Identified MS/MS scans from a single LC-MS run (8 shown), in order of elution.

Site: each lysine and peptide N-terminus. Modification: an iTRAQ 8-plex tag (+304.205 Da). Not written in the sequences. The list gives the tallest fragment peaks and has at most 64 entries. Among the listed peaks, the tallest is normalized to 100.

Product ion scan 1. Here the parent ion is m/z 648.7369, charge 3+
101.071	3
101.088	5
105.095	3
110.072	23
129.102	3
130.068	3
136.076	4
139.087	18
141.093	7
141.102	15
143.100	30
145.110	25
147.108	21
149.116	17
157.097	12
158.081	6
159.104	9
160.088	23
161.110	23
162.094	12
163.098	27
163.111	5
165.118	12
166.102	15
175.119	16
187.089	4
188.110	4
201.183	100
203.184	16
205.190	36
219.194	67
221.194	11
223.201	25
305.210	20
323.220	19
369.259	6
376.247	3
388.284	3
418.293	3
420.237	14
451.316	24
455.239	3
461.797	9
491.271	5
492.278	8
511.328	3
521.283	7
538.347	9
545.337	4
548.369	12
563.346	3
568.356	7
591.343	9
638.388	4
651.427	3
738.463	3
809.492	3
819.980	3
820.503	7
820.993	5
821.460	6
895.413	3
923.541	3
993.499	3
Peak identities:
  451.316 y1+ +K
  538.347 y2+ +S
  651.427 y3+ +I
  738.463 y4+ +S
  809.492 y5+ +A
  923.541 y6+ +N
  369.259 b1++ +K
  461.797 b3++ +GQ
  511.328 b4++ +V
  568.356 b5++ +N
  638.388 b7-H2O++
  101.071 Q immonium
  305.210 cleaved tag
Possible sequences:
#1 KGQVNASISK (prob. 90%)
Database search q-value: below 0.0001

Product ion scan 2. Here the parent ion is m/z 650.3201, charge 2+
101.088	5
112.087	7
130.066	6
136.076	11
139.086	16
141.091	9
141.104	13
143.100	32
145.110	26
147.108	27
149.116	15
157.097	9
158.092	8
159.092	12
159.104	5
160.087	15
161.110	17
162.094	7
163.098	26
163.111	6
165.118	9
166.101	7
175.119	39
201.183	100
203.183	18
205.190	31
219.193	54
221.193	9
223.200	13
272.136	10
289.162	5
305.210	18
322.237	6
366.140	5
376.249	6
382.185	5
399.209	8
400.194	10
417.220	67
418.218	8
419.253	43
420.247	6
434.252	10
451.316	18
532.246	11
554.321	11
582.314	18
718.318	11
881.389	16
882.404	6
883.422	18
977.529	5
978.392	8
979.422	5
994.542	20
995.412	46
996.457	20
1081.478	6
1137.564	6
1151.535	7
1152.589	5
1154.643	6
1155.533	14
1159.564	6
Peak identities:
  175.119 y1+ +R
  289.162 y2+ +N
  417.220 y3+ +Q
  532.246 y4+ +D
  881.389 y6+ +YW
  419.253 b1+ +N
  582.314 b2+ +Y
  883.422 b4+ +WD
  158.092 y1-NH3+
  272.136 y2-NH3+
  399.209 y3-H2O+
  400.194 y3-NH3+
  554.321 a2+
  112.087 R-NH3 immonium
  136.076 Y immonium
  159.092 W immonium
  305.210 cleaved tag
Possible sequences:
#1 NYWDQNR (prob. 99%)
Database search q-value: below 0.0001

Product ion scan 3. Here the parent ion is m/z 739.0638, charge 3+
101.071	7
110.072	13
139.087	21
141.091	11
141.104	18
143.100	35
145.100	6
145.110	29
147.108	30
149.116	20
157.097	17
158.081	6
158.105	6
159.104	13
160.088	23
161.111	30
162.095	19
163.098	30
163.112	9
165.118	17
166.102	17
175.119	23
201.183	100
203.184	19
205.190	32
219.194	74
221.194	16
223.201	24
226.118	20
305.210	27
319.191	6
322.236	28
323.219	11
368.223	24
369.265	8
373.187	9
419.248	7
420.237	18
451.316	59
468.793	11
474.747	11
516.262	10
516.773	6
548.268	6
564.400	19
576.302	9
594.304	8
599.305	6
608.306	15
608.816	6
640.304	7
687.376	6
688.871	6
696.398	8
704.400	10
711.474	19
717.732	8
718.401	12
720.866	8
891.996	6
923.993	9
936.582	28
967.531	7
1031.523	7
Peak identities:
  451.316 y1+ +K
  564.400 y2+ +I
  711.474 y3+ +F
  936.582 y5+ +PQ
  468.793 y5++
  419.248 b1+ +N
  704.400 b3+ +RE
  474.747 b5++ +PM[Oxidation]
  548.268 b6++ +M[Oxidation]
  640.304 b8++ +PS
  687.376 b3-NH3+
  1031.523 b6-CH4SO+
  717.732 p-CH4SO+++
  101.071 Q immonium
  305.210 cleaved tag
Possible sequences:
#1 NREPM[Oxidation]M[Oxidation]PSPQFIK (prob. 99%)
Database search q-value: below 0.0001

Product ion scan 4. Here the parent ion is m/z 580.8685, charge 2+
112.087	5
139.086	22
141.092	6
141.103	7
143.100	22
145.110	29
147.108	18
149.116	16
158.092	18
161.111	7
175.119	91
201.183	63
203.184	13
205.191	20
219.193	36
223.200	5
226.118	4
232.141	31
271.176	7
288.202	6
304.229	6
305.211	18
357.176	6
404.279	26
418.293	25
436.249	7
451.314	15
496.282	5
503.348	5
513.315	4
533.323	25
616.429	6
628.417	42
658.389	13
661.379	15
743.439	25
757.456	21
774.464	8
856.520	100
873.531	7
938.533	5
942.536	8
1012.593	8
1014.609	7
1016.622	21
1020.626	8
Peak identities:
  175.119 y1+ +R
  288.202 y2+ +L
  628.417 y5+ +QIV
  743.439 y6+ +D
  418.293 b1+ +I
  533.323 b2+ +D
  661.379 b3+ +Q
  774.464 b4+ +I
  873.531 b5+ +V
  158.092 y1-NH3+
  271.176 y2-NH3+
  357.176 int. DQI
  112.087 R-NH3 immonium
  305.211 cleaved tag
Possible sequences:
#1 IDQIVLR (prob. 99%)
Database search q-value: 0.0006

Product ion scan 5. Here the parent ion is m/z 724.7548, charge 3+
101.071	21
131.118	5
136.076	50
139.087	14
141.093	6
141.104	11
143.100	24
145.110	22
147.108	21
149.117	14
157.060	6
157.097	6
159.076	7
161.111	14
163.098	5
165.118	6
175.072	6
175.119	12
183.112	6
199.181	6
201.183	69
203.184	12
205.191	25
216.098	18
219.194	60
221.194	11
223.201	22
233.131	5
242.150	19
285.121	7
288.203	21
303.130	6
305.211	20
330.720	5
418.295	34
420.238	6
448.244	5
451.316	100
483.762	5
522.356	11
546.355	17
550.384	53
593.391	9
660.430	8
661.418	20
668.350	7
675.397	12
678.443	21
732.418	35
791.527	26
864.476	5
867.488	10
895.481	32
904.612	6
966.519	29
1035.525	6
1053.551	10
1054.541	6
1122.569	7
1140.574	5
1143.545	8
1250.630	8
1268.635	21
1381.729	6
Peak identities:
  451.316 y1+ +K
  550.384 y2+ +V
  678.443 y3+ +Q
  791.527 y4+ +L
  904.612 y5+ +I
  418.295 b1+ +L
  546.355 b2+ +Q
  675.397 b3+ +E
  732.418 b4+ +G
  895.481 b5+ +Y
  966.519 b6+ +A
  1053.551 b7+ +S
  1140.574 b8+ +S
  1268.635 b9+ +Q
  1381.729 b10+ +I
  660.430 y3-H2O+
  661.418 y3-NH3+
  1122.569 b8-H2O+
  1250.630 b9-H2O+
  867.488 a5+
  157.060 int. SS-H2O
  159.076 int. AS
  175.072 int. SS
  216.098 int. SQ
  242.150 int. QI
  285.121 int. SSQ-H2O
  303.130 int. SSQ
  101.071 Q immonium
  136.076 Y immonium
  305.211 cleaved tag
Possible sequences:
#1 LQEGYASSQILQVK (prob. 99%)
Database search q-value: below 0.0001

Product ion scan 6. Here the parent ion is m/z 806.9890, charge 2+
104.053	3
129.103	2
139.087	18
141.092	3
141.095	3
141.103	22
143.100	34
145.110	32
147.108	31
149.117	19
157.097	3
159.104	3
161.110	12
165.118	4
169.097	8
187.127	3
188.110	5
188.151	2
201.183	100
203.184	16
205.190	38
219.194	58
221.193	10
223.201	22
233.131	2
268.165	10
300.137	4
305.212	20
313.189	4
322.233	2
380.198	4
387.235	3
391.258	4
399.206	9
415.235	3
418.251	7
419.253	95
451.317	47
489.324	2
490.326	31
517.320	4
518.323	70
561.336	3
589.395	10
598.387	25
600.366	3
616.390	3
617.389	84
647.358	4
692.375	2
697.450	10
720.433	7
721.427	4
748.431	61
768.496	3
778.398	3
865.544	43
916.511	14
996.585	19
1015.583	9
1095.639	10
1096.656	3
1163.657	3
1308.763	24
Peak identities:
  451.317 y1+ +K
  598.387 y2+ +F
  697.450 y3+ +V
  768.496 y4+ +A
  865.544 y5+ +P
  996.585 y6+ +M
  1095.639 y7+ +V
  419.253 b1+ +N
  518.323 b2+ +V
  617.389 b3+ +V
  748.431 b4+ +M
  916.511 b6+ +PA
  1015.583 b7+ +V
  600.366 b3-NH3+
  391.258 a1+
  490.326 a2+
  589.395 a3+
  720.433 a4+
  141.103 int. PA-CO
  169.097 int. PA
  268.165 int. PAV
  300.137 int. MPA
  399.206 int. VMPA
  415.235 int. PAVF
  104.053 M immonium
  305.212 cleaved tag
Possible sequences:
#1 NVVMPAVFK (prob. 99%)
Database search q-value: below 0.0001

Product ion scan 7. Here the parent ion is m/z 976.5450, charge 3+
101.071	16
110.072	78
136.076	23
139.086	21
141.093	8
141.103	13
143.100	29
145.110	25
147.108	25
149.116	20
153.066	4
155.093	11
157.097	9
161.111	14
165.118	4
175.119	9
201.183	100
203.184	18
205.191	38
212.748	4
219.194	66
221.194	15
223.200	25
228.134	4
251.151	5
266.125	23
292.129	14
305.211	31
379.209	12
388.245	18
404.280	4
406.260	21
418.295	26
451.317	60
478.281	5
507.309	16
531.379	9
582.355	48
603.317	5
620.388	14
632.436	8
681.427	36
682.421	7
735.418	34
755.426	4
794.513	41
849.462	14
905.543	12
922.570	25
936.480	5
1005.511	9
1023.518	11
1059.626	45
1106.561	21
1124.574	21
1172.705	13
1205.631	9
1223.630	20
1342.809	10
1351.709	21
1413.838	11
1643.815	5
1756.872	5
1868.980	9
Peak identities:
  451.317 y1+ +K
  582.355 y2+ +M
  681.427 y3+ +V
  794.513 y4+ +L
  922.570 y5+ +Q
  1059.626 y6+ +H
  1172.705 y7+ +I
  1342.809 y9+ +GL
  1413.838 y10+ +A
  406.260 b1+ +T
  507.309 b2+ +T
  620.388 b3+ +L
  735.418 b4+ +D
  849.462 b5+ +N
  936.480 b6+ +S
  1023.518 b7+ +S
  1124.574 b8+ +T
  1223.630 b9+ +V
  1351.709 b10+ +Q
  1868.980 b15+
  905.543 y5-NH3+
  1005.511 b7-H2O+
  1106.561 b8-H2O+
  1205.631 b9-H2O+
  228.134 int. VQ
  251.151 int. IH
  266.125 int. HQ
  292.129 int. QY
  379.209 int. IHQ
  101.071 Q immonium
  110.072 H immonium
  136.076 Y immonium
  305.211 cleaved tag
Possible sequences:
#1 TTLDNSSTVQYAGLIHQLVMK (prob. 99%)
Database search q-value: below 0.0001

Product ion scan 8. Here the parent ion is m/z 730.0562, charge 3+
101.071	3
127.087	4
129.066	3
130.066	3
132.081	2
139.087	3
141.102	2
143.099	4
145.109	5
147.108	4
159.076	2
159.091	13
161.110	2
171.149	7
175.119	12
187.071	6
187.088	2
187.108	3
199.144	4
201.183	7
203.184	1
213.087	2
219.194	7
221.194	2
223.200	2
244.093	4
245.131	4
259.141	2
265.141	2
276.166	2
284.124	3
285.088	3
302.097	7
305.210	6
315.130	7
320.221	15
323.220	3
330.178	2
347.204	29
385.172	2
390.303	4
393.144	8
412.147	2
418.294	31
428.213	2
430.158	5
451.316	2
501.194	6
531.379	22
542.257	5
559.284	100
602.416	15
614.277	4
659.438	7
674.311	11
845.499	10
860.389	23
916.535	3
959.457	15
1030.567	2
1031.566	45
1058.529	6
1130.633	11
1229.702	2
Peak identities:
  175.119 y1+ +R
  276.166 y2+ +T
  347.204 y3+ +A
  559.284 y5+ +PD
  674.311 y6+ +D
  860.389 y7+ +W
  959.457 y8+ +V
  1058.529 y9+ +V
  418.294 b1+ +I
  531.379 b2+ +I
  602.416 b3+ +A
  659.438 b4+ +G
  845.499 b6+ +AD
  916.535 b7+ +A
  1031.566 b8+ +D
  1130.633 b9+ +V
  1229.702 b10+ +V
  259.141 y2-NH3+
  330.178 y3-NH3+
  542.257 y5-NH3+
  390.303 a1+
  101.071 int. AG-CO
  129.066 int. AG
  159.076 int. AD-CO
  171.149 int. VV-CO
  187.071 int. AD
  199.144 int. VV
  213.087 int. DP
  244.093 int. GAD
  284.124 int. PDA
  302.097 int. DAD
  315.130 int. AGAD
  385.172 int. PDAT
  159.091 W immonium
  305.210 cleaved tag
Possible sequences:
#1 IIAGADADVVVWDPDATR (prob. 99%)
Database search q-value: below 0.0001

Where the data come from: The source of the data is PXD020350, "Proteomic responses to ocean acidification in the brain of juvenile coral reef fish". This one is from Acanthochromis polyacanthus. Sample conditions: material: whole brain; time: juvenile, 5 weeks old; extract: protein, tryptic peptides, SCX fractionated; mixed channels: control and elevated CO2 (short-term, long-term, inter-generational) for sensitive and tolerant parental phenotypes. Proteins were cut into peptides with trypsin. The instrument in this experiment was Q Exactive HF.